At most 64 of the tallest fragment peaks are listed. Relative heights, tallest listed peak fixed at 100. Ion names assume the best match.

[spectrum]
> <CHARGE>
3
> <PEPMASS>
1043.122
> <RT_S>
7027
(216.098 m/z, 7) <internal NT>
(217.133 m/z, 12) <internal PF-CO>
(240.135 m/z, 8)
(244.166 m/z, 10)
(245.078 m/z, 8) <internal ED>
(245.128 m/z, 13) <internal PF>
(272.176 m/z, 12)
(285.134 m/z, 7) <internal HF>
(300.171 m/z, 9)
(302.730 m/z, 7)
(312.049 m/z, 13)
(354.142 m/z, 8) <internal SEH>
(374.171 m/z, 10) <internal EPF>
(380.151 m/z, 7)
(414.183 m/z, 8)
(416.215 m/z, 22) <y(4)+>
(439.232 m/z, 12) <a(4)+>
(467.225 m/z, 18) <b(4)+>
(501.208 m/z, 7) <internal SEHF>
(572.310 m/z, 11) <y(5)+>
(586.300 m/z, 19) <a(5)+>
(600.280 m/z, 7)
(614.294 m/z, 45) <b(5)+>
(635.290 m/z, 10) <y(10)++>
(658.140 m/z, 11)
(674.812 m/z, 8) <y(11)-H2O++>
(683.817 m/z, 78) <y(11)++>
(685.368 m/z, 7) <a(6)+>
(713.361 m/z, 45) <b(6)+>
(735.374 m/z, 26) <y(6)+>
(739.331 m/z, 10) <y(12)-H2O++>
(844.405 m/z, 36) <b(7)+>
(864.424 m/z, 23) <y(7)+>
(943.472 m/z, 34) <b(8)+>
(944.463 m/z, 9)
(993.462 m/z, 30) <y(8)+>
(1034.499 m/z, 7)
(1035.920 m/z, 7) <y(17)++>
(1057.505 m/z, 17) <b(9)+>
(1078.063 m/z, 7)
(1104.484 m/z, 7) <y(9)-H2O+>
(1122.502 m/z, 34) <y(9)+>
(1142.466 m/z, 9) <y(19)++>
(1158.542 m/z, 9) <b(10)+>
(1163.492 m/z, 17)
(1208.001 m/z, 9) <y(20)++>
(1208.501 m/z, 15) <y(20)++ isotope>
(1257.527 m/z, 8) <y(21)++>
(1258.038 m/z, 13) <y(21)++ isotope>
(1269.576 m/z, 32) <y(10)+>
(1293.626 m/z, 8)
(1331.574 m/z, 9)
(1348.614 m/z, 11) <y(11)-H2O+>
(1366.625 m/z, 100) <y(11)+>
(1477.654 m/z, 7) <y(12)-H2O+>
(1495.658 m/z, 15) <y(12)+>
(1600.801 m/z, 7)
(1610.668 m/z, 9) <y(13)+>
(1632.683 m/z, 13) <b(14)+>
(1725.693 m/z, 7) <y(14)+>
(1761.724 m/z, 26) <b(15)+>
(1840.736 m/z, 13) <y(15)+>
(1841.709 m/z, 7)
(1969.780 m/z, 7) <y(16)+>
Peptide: LSEHFVMVNTEDDDEPFEEEYRPDGK, probability 0.99
Mods: none; Bonds covered: 19 of 25; Protein: Thioredoxin domain-containing protein (txdc-12.1, Q9NA78); Protein positions: 87-112; Taxon: Caenorhabditis elegans

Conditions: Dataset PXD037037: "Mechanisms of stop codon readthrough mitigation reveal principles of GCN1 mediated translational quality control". Species listed for the study: Caenorhabditis elegans and Homo sapiens. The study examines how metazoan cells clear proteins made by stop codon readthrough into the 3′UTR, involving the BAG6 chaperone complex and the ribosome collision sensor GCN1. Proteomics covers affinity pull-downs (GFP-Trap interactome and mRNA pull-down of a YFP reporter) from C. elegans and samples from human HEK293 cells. Proteolysis was carried out with trypsin. Run on Q Exactive HF, fragmented with HCD.